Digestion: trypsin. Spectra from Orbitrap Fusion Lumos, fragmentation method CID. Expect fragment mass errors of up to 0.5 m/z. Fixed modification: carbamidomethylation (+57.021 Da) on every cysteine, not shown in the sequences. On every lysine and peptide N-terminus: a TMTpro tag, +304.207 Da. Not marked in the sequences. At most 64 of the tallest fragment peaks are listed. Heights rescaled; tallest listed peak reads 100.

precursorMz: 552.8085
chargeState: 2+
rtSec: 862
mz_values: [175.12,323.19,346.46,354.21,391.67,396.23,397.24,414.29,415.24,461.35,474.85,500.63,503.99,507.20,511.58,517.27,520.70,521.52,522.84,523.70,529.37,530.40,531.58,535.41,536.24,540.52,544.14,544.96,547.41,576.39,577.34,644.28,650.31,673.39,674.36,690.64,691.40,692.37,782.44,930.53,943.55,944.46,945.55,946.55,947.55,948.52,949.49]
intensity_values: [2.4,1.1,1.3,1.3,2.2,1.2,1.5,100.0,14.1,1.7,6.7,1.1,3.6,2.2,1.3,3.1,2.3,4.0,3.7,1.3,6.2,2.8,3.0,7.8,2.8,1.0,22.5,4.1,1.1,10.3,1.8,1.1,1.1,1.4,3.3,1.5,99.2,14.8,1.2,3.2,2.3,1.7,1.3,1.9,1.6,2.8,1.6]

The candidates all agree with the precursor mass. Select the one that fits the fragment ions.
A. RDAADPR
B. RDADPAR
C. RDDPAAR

Select C (RDDPAAR).

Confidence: 0.95
Peaks accounted for: 175.12 is y1, 414.29 is y4, 415.24 is y4 iso1, 529.37 is y5, 530.40 is y5 iso1, 544.14 is parent-H2O++, 576.39 is b2, 577.34 is b2 iso1, 674.36 is b3-NH3, 691.40 is b3, 692.37 is b3 iso1, 930.53 is b6